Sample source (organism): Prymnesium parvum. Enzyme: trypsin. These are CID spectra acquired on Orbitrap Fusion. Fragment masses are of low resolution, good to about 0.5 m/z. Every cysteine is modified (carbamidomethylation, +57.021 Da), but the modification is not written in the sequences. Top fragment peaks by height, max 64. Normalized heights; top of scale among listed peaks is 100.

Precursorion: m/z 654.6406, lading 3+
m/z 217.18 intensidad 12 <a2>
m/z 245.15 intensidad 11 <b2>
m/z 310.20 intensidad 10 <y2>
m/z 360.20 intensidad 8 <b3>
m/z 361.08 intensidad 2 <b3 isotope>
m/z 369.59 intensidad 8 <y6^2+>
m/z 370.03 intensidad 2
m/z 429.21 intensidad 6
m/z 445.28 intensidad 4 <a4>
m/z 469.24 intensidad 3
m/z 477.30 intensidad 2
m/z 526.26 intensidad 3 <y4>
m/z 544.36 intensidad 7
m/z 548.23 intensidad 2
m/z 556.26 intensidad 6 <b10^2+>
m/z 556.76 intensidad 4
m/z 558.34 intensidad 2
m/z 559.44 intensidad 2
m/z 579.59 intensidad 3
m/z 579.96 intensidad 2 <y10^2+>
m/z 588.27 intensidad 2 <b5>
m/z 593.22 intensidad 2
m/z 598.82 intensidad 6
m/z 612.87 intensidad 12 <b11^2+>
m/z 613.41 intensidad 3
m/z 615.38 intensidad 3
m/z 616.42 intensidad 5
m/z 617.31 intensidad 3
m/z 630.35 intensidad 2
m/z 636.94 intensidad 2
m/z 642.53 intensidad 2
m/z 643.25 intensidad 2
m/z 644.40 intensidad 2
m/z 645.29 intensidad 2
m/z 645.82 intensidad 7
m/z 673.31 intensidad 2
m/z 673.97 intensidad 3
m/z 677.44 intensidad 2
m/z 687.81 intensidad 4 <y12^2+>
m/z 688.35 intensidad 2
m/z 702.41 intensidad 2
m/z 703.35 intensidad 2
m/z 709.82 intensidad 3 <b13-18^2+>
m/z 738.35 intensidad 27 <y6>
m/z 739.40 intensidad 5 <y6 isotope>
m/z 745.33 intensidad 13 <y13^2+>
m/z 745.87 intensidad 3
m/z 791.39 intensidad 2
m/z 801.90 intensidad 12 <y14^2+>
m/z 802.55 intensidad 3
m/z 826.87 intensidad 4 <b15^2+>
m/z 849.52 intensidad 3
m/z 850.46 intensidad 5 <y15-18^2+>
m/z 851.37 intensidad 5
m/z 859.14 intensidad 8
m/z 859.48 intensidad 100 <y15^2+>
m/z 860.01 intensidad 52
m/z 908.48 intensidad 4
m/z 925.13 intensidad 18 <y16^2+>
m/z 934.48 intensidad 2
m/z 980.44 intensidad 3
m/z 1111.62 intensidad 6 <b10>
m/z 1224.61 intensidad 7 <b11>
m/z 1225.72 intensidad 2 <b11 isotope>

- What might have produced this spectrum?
    LMDIDSEHLGIPDTDYK (prob. 99%)

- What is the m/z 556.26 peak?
  m/z 556.26 is identified as b10^2+, representing the first 10 residues (LMDIDSEHLG), charge 2+.